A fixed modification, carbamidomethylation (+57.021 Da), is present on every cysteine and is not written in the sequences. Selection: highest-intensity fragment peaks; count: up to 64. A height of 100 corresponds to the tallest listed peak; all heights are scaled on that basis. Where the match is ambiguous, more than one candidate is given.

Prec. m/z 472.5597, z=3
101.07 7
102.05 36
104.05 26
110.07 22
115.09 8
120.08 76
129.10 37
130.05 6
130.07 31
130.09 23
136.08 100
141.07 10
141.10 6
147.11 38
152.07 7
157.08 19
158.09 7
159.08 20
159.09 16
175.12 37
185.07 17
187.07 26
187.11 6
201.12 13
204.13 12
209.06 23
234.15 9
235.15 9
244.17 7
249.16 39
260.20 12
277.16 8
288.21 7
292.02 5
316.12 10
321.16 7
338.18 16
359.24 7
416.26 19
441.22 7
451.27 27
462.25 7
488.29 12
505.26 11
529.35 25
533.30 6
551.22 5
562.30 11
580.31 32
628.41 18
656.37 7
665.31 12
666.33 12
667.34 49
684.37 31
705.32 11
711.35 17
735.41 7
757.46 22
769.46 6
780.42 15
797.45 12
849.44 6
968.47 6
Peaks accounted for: 175.12: y(1); 338.18: y(2); 451.27: y(3); 580.31: y(4); 711.35: y(5); 705.32: b(5); 158.09: y(1)-NH3; 321.16: y(2)-NH3; 562.30: y(4)-H2O; 101.07: Q immonium; 102.05: E immonium; 104.05: M immonium; 136.08: Y immonium; 159.09: W immonium
Interpretation: KW[Trp->Kynurenin]QEEMELYR (very likely)
Modified residues: oxidation to kynurenine on W2
Chemical formula: C62H94N16O20S
Calculated monoisotopic mass: 1414.6551 Da
Explained intensity: 30%
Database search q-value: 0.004
Species: Homo sapiens

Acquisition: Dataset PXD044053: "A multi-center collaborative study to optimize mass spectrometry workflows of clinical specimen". The origin of the sample is Homo sapiens. Round-robin benchmarking of clinical proteomics workflows: six laboratories analysed the same pooled human plasma and cerebrospinal fluid samples with their own best-practice sample preparation and LC-MS setups, in two rounds before and after sharing protocols. Workflows were compared for identifications, data completeness, retention time and quantitative precision, and inter-laboratory reproducibility. Enzyme used for proteolysis: trypsin. Fragmentation by HCD.